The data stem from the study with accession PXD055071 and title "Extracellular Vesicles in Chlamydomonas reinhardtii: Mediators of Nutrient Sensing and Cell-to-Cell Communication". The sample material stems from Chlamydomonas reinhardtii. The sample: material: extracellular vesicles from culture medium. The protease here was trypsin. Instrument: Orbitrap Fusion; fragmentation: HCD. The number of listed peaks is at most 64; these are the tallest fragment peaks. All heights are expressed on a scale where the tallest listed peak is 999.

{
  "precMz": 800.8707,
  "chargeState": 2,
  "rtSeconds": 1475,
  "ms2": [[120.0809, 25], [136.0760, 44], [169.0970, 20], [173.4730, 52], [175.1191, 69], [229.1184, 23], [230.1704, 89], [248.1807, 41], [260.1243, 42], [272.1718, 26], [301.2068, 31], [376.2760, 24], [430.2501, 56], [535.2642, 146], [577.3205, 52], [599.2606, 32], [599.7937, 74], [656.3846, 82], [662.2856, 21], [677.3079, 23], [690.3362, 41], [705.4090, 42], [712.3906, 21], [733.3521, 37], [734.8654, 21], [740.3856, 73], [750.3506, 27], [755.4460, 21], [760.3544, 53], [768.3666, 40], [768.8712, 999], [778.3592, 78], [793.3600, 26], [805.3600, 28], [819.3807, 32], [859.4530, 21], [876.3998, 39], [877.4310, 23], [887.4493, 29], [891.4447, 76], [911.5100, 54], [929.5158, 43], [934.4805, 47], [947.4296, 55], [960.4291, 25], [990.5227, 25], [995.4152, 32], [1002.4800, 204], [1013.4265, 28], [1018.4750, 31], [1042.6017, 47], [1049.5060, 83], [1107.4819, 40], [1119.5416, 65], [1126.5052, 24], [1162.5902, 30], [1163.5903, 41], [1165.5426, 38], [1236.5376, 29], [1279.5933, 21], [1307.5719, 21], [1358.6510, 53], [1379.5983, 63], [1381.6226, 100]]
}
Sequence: [TMT6plex]-AEFYFDYNM[Oxidation]R
Reliability: near certain
PTMs: a TMT 6/10/11-plex tag on the N-terminus and oxidation on M9; Intensity explained: 51%; Cleavages seen: 9 of 9; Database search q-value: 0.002
Annotated peaks: precursor-CH4SO 2+ (768.87), b6 (1002.48), y4-CH4SO (535.26), cleaved tag (230.17), b4 (740.39), y1 (175.12), b2 (430.25), b3 (577.32), imm(Y) (136.08), b7 (1165.54), y4 (599.26), b1 (301.21), y9-CH4SO (1236.54), b5 (887.45), imm(F) (120.08), y7-CH4SO (960.43), b8 (1279.59), a5 (859.45), a4 (712.39)